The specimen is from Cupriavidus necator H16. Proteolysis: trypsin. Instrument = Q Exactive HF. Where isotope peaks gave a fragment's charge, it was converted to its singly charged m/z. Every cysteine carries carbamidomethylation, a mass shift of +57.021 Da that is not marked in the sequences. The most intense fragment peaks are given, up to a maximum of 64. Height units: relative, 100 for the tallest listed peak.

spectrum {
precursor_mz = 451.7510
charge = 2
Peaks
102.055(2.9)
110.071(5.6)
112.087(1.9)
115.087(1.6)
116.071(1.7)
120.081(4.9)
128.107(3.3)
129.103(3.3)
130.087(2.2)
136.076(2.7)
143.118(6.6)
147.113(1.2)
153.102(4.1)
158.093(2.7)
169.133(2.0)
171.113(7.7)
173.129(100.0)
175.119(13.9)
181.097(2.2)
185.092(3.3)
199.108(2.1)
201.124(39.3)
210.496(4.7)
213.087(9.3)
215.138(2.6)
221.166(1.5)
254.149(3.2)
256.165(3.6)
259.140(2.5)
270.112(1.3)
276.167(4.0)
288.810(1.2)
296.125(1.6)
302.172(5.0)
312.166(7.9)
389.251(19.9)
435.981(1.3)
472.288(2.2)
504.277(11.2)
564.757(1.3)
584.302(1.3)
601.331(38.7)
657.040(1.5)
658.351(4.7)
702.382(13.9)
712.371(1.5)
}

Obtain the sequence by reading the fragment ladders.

With a charge of 2+, the precursor at m/z 451.7510 amounts to 901.487 Da as a neutral molecule.

Starting from water plus a proton (19.018), the y series reads from the C-terminus:
y1 175.119: +156.101 = R
y2 276.167: +101.048 = T
y3 389.251: +113.084 = L/I
y4 504.277: +115.026 = D
y5 601.331: +97.054 = P
y6 702.382: +101.051 = T
Final y -> MH+: 200.11 = a gap, perhaps L/I + S, or T + V

From a start of one proton (1.007), the b ions read from the N-terminal end:
b2 201.124: +200.117 = a gap, perhaps L/I + S, or T + V
b3 302.172: +101.048 = T

Together the steps give [gap 200.117]TPDLTR, with each open stretch written as its mass. Each L may be isoleucine.

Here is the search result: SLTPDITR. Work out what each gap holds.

200.117 Da is SL, whose residues add up to 200.116.
Total: 901.487 Da calculated, 901.487 Da from the precursor.

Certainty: near certain
Fragment annotation: 112.087: imm. R-NH3 | 158.093: y1-NH3 | 171.113: int TP-CO | 173.129: a2 | 175.119: y1 | 181.097: int TP-H2O | 185.092: int PD-CO | 199.108: int TP | 201.124: b2 | 213.087: int PD | 215.138: int LT | 259.140: y2-NH3 | 276.167: y2 | 302.172: b3 | 389.251: y3 | 504.277: y4 | 584.302: y5-NH3 | 601.331: y5 | 702.382: y6